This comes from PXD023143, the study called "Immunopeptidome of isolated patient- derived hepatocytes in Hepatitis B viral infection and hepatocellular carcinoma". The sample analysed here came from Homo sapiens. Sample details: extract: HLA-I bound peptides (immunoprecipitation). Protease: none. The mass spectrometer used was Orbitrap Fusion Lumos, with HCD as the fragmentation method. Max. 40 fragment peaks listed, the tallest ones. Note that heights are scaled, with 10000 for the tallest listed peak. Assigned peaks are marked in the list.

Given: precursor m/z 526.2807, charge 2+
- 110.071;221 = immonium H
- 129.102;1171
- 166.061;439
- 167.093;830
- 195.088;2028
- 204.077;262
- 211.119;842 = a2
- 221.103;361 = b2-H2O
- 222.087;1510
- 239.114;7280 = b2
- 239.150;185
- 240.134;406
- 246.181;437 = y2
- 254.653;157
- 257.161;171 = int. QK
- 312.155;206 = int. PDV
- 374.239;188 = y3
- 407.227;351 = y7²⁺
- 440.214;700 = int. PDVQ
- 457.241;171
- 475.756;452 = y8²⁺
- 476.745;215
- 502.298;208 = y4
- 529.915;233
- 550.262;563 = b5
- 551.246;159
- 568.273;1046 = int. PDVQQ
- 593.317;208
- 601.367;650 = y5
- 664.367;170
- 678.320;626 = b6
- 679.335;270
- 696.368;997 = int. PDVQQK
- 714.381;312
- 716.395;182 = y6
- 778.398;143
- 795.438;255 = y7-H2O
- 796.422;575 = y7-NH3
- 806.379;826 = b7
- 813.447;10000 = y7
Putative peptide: THPDVQQKV, 0.99
Calculated mass: 1050.5458 Da
Mass error: +1.0 ppm
Cleavages seen: 7 of 8
Protein: Cytochrome P450 3A7 (CYP3A7, P24462)
Residues: 323-331
Protein's organism: Homo sapiens
Observed mass: 1050.547 Da
Residues the ladder does not order: K8-V9